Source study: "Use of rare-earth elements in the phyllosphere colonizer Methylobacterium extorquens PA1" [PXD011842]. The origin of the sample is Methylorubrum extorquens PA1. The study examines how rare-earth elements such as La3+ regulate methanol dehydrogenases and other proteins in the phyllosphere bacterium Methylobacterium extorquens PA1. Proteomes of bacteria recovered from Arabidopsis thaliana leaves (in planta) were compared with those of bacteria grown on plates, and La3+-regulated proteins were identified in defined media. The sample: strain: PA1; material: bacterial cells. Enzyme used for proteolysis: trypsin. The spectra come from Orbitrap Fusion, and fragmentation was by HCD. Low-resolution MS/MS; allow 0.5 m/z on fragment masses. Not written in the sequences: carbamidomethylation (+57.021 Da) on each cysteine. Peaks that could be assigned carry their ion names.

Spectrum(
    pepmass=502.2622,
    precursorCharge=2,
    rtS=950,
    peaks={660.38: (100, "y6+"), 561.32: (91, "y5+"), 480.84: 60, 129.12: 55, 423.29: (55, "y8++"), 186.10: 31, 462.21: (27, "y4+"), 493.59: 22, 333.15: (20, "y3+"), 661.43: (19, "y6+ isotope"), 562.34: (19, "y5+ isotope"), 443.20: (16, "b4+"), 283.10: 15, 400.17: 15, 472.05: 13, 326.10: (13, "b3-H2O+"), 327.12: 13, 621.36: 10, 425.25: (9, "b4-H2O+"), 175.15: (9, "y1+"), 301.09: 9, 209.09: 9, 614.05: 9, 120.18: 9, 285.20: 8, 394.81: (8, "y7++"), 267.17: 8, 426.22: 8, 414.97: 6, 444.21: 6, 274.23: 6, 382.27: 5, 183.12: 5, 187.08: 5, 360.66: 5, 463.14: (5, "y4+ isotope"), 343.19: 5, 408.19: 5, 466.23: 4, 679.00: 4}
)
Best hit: [Carbamyl]-DGKVVETGR
Conf.: 0.70